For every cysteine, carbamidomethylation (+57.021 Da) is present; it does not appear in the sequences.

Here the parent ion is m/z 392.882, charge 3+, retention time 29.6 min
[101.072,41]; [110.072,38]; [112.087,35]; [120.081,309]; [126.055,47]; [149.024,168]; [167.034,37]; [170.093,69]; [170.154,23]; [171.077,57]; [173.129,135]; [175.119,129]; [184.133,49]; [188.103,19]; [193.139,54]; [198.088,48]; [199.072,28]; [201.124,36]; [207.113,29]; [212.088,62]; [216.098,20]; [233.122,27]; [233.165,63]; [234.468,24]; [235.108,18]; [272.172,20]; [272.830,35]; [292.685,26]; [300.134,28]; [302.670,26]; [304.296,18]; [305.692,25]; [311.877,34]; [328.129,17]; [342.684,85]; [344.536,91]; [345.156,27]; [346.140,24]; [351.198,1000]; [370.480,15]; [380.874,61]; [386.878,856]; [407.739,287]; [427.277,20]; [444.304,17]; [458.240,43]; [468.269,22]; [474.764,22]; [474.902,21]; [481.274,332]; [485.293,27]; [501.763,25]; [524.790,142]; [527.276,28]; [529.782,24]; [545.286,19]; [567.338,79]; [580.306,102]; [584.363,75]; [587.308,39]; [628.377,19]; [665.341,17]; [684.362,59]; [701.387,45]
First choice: QSFLPCLRR
ID confidence: 99%
Chemical formula: C51H85N17O13S | Precursor neutral mass: 1175.624 Da
Assignments: [(101.072, "a1+"), (112.087, "R-NH3 immonium"), (120.081, "F immonium"), (175.119, "y1+"), (188.103, "a2+"), (198.088, "b2-H2O+"), (199.072, "b2-NH3+"), (207.113, "SF-CO internal"), (216.098, "b2+"), (235.108, "SF internal"), (302.670, "y4++"), (342.684, "y5-NH3++"), (345.156, "b3-H2O+"), (346.140, "b3-NH3+"), (351.198, "y5++"), (386.878, "p-H2O+++"), (407.739, "y6++"), (427.277, "y3-NH3+"), (444.304, "y3+"), (458.240, "b4-H2O+"), (481.274, "y7++"), (501.763, "b8++"), (524.790, "y8++"), (527.276, "PCLR internal"), (587.308, "y4-NH3+"), (684.362, "y5-NH3+"), (701.387, "y5+")]

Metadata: Source species: Homo sapiens. Sample details: strain: U2OS; material: cells; method: Q Exactive HF; fraction: F6. Cleaved with trypsin. Fragment ions were generated by HCD.